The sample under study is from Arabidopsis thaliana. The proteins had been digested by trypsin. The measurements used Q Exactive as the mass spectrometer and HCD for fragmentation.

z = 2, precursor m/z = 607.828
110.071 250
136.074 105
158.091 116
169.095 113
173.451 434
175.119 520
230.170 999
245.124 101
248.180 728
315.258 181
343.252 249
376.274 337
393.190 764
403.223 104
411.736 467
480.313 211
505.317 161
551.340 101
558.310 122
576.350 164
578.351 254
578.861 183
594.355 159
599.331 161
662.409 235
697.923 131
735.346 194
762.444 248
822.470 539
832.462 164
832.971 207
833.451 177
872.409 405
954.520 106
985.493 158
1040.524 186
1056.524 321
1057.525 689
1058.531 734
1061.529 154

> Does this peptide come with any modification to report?
The answer is yes: a TMT 6/10/11-plex tag on the N-terminus.

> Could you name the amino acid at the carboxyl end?
That is arginine (R).

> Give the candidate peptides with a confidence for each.
[TMT6plex]-LHNLDMSR, probability 0.98

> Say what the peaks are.
175.119: y1+, 393.190: y3+, 735.346: y6+, 872.409: y7+, 343.252: b1+, 480.313: b2+, 594.355: b3+, 822.470: b5+, 411.736: b5++, 1040.524: b7+, 158.091: y1-NH3+, 245.124: y2-NH3+, 576.350: b3-H2O+, 403.223: b5-NH3++, 315.258: a1+, 110.071: imm(H), 230.170: intact tag

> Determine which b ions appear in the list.
b1, b2, b3, b5 and b7.

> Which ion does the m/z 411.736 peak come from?
That peak, m/z 411.736, is b5++: the first 5 residues (LHNLD), charge 2+.

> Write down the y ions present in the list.
y1, y3, y6 and y7.

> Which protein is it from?
Proteasome assembly chaperone 2 (At3g18940, A0A5S9XDH9), residues 128 to 135; it is shared, with other genes numbering 2.